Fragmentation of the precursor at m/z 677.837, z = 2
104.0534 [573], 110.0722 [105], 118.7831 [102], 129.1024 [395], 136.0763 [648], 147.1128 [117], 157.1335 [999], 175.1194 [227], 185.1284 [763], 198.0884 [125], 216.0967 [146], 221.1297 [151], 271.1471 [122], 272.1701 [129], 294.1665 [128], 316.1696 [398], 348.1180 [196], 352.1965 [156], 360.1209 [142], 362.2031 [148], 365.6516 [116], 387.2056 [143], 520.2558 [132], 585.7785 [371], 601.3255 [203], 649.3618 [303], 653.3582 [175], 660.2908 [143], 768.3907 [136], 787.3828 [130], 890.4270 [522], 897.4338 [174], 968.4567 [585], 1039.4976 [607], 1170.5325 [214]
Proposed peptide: ALMAAEDKYSQK (prob. 99%)
Chemical formula: C58H95N15O20S
Calculated mass: 1353.6599 Da
Explained intensity: 70%
Cleavages seen: 8 of 11
Neutral mass: 1353.659 Da
Order taken from the database: A1-L2, K8-Y9, S10-Q11
Fragment matches: imm M = 104.0534, y1-H2O = 129.1024, imm Y = 136.0763, y1 = 147.1128, a2 = 157.1335, b2 = 185.1284, int SQ-H2O = 198.0884, int SQ = 216.0967, b3 = 316.1696, y3 = 362.2031, b4 = 387.2056, y9^2+ = 520.2558, y10^2+ = 585.7785, y5 = 653.3582, y6 = 768.3907, y7 = 897.4338, y8 = 968.4567, y9 = 1039.4976, y10 = 1170.5325

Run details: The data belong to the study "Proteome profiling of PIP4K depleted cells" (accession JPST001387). The origin of the sample is Homo sapiens. Recorded for this sample: strain: U2OS; material: cells. The enzyme used for digestion was trypsin. Instrument for these spectra: Q Exactive.